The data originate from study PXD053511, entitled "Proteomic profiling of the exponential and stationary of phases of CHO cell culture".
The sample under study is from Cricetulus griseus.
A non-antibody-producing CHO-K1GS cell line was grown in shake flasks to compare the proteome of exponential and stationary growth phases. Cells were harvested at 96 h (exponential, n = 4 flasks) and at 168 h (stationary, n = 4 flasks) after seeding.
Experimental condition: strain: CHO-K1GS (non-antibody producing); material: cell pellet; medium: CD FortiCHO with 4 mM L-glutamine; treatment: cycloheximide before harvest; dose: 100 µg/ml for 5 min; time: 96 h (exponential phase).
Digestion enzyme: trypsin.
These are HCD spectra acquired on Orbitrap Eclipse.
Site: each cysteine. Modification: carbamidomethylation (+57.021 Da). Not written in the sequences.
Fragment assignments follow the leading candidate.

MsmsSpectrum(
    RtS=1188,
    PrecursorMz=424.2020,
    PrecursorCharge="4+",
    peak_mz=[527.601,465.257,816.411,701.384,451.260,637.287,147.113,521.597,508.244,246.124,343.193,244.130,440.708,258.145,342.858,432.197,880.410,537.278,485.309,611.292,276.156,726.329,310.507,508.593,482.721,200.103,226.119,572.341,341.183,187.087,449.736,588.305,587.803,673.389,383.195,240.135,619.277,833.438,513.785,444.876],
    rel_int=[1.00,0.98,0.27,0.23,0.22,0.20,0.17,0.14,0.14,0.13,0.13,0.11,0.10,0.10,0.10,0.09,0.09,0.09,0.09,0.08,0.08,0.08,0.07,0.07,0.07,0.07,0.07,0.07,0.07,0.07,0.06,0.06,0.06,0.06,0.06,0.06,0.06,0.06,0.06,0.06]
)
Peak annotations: a2 246.124; y9(2+) 432.197; y10(2+) 482.721; y13(2+) 611.292; b13-17(2+) 637.287; y8 726.329
Candidate sequences:
1. SWAQASVTHGAHGDGGR [highly likely]
Mods: none | Calculated monoisotopic mass: 1692.7717 Da | Mass error: +4.3 ppm | Intensity explained: 11% | Bond coverage: 4 of 16 | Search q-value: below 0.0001 | Neutral mass: 1692.779 Da | Order not fixed by the main ion series: S1-Q4, A5-V7, G10-R17